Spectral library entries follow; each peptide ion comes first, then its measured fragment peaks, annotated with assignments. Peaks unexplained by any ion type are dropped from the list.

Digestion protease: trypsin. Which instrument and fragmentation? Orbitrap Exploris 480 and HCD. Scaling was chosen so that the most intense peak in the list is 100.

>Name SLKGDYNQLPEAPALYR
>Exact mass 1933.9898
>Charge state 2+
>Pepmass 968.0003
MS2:
101.071|11 (Q immonium)
175.119|14 (y1)
501.268|9 (b5)
619.356|21 (y5)
690.397|12 (y6)
867.945|23 (y15(2+))
868.444|27 (y15(2+) 13C)
906.427|8 (b8)
916.488|100 (y8)
959.486|22 (parent-NH3(2+))
1019.516|25 (b9)
1029.572|21 (y9)
1157.629|10 (y10)
1271.673|12 (y11)
1606.789|20 (y14)
END
Match confidence: 99%

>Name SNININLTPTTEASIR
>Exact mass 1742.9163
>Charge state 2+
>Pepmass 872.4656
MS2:
175.119|15 (y1)
202.082|52 (b2)
228.134|19 (internal NI)
315.167|17 (b3)
412.183|10 (b4-NH3)
429.209|27 (b4)
542.294|22 (b5)
769.422|10 (b7)
863.945|10 (parent-NH3(2+))
874.462|100 (y8)
975.511|62 (y9)
1088.595|28 (y10)
1202.638|77 (y11)
1315.722|17 (y12)
1429.767|17 (y13)
END
Match confidence: 99%

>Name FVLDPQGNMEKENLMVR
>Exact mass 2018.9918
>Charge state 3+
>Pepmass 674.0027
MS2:
120.081|60 (F immonium)
175.119|6 (y1)
219.149|76 (a2)
226.119|7 (internal PQ)
247.144|33 (b2)
405.227|3 (y3)
475.255|3 (b4)
632.353|4 (y5)
660.824|7 (y11(2+))
716.339|5 (y12-NH3(2+))
724.853|5 (y12(2+))
761.399|5 (y6)
764.377|3 (y13-H2O(2+))
764.868|10 (y13-NH3(2+))
773.380|100 (y13(2+))
822.379|3 (y14-NH3(2+))
830.892|19 (y14(2+))
887.436|32 (y15(2+))
889.489|6 (y7)
936.967|4 (y16(2+))
1018.536|5 (y8)
1149.575|3 (y9)
1320.641|10 (y11)
END
Match confidence: 99%